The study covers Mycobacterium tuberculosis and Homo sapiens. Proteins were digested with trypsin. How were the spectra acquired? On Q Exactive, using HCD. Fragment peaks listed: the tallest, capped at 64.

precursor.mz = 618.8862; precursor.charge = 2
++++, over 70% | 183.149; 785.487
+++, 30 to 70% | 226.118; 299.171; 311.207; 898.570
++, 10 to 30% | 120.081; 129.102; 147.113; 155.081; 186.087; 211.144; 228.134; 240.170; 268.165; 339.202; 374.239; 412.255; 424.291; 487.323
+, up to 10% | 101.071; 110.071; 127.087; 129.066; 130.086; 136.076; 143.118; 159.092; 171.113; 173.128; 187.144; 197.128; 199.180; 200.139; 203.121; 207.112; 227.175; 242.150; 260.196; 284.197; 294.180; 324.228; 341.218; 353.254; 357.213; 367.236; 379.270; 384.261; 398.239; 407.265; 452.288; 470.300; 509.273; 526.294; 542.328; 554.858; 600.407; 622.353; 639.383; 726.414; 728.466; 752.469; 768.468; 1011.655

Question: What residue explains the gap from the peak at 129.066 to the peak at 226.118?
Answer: Subtraction gives 97.052, which matches the residue mass of proline (P) (97.053).

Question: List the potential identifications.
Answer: AGPIIGQIINLK (prob. 0.99)

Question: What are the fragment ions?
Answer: 147.113: y1 +K; 260.196: y2 +L; 374.239: y3 +N; 487.323: y4 +I; 600.407: y5 +I; 728.466: y6 +Q; 785.487: y7 +G; 898.570: y8 +I; 1011.655: y9 +I; 554.858: y10^2 +P; 129.066: b2 +AG; 226.118: b3 +P; 339.202: b4 +I; 452.288: b5 +I; 129.102: y1-H2O; 130.086: y1-NH3; 357.213: y3-NH3; 470.300: y4-NH3; 768.468: y7-NH3; 101.071: a2; 311.207: a4; 424.291: a5; 268.165: int(GPI); 284.197: int(IIG); 299.171: int(IGQ); 324.228: int(PII); 341.218: int(IIN); 412.255: int(IIGQ)

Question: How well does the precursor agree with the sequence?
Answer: That is an error of -1.9 ppm, since the calculated m/z is 618.8874.